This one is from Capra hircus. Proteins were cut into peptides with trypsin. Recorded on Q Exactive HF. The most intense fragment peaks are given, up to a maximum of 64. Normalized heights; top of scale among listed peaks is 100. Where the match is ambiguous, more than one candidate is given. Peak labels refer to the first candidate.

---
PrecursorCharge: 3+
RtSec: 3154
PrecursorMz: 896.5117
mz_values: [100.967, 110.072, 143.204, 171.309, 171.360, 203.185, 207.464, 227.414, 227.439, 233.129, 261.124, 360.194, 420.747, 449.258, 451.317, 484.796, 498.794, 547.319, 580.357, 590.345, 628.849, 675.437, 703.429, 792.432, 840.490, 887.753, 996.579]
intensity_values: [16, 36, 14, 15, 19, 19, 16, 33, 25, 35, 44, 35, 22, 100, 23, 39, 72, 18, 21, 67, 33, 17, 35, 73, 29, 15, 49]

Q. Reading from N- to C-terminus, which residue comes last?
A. Lysine, K.

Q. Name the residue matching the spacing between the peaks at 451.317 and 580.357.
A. The match is glutamate (E): gap 129.040, residue mass 129.043.

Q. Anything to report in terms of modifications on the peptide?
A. Affirmative: an iTRAQ 8-plex tag on the N-terminus and an iTRAQ 8-plex tag on K19.

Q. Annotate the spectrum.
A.
imm. H	110.072
int PY-CO	233.129
int PY	261.124
int VPY	360.194
b5++	420.747
b6++	449.258
y1	451.317
b7++	498.794
b8++	547.319
y2	580.357
b3	590.345
b9++	628.849
a4	675.437
b4	703.429
y4	792.432
b5	840.490
b7	996.579

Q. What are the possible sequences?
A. [iTRAQ8plex]-GIDIHGVPYVINVTLPDEK[iTRAQ8plex] 99%